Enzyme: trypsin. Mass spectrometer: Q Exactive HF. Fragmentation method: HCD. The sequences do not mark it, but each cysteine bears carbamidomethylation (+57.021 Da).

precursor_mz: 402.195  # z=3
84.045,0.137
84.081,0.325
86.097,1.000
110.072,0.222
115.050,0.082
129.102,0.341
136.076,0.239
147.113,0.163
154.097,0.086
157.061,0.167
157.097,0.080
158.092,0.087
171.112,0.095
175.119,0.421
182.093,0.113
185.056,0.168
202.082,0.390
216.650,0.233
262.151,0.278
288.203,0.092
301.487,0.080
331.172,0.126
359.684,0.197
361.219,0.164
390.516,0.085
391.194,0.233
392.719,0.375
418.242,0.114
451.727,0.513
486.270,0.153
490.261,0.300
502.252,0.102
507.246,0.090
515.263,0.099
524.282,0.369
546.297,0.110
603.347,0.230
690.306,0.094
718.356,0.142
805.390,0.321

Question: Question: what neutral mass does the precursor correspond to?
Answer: 1203.563 Da. Working: subtract the proton mass 1.00728 from the m/z, then multiply by 3.

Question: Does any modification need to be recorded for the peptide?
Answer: No, there is none to report.

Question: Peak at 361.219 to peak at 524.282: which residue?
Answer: Gap 163.063: tyrosine (Y), residue mass 163.063.

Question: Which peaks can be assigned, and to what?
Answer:
  175.12 y1
  361.22 y3
  524.28 y4
  331.17 y5^2
  718.36 y6
  359.68 y6^2
  805.39 y7
  451.73 y8^2
  301.49 y8^3
  502.25 y9^2
  202.08 b2
  158.09 y1-NH3
  185.06 b2-NH3
  110.07 imm(H)
  136.08 imm(Y)

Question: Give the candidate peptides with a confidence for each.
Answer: SNTPSGHYSVR
Confidence: very strong, 99%